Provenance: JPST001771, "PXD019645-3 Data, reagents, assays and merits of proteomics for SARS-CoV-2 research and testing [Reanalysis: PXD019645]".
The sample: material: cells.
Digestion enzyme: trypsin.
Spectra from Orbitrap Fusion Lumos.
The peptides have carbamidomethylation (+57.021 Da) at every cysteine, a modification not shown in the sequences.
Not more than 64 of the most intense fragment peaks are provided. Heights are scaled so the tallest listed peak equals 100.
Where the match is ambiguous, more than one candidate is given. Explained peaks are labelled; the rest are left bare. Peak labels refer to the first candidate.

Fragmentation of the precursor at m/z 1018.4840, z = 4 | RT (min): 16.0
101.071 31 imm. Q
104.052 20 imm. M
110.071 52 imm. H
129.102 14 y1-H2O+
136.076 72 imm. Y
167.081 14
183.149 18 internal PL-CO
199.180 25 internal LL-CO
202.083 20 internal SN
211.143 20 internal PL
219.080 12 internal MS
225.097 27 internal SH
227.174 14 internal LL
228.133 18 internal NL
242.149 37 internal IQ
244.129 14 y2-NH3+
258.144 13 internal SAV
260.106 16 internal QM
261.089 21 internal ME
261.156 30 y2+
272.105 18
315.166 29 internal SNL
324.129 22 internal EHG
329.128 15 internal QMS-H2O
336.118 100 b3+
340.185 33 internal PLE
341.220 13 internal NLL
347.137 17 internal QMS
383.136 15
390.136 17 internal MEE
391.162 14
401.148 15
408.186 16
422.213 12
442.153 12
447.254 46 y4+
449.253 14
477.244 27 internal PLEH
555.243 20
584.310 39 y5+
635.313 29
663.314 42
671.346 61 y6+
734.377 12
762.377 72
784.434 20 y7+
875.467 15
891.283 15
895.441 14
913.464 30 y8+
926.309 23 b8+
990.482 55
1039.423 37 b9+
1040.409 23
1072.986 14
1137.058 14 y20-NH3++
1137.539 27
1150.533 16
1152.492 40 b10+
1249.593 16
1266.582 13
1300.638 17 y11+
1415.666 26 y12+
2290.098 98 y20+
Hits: {"YGDMEESNLLIQMSAVPLEHGEVIDCVQELSHSVNK": 0.90}
Modifications: only the fixed ones
Chemical formula: C173H276N46O61S3
Monoisotopic mass: 4069.9071 Da
Share of listed intensity explained: 70%
Bonds covered: 13 of 35
Order not shown by the fragments: Y1-D3, M4-N8, I11-V16, P17-I24, C26-Q28, S33-V34, N35-K36